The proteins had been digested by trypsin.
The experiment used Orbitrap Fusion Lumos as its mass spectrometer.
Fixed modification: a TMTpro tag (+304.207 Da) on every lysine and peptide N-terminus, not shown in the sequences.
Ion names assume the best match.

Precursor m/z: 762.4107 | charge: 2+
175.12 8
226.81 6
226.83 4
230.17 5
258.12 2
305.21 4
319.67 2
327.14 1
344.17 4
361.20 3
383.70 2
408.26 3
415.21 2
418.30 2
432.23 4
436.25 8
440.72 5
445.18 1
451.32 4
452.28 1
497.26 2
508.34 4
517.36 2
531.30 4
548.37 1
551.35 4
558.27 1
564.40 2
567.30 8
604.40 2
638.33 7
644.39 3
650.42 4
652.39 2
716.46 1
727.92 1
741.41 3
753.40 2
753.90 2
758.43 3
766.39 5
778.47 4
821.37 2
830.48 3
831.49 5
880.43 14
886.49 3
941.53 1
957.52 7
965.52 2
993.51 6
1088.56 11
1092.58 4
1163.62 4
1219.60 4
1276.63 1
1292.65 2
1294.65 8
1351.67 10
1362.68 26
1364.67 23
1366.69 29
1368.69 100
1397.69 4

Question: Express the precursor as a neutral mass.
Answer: The m/z less the proton mass (1.00728), all multiplied by 2, is 1522.807 Da.

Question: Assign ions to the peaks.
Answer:
b5: 880.43
y9: 1088.56
b1: 436.25
y1: 175.12
b2: 567.30
b3: 638.33
y8: 957.52
b6: 993.51
b4: 766.39
whole tag: 305.21
b7: 1092.58
b8: 1163.62
y2-NH3: 344.17
y3: 432.23
y4: 531.30
y7: 886.49
a1: 408.26
y5: 644.39
y2: 361.20
y6: 758.43
y6-NH3: 741.41
y3-NH3: 415.21
p-NH3++: 753.90
a6: 965.52
p-H2O++: 753.40
int. MAQN: 445.18

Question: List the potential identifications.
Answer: MMAQNIVAWR
Estimated probability: 99%
Close rivals: none in contention

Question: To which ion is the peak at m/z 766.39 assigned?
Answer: Peak at m/z 766.39, assigned b4: the first 4 residues (MMAQ), charge 1+.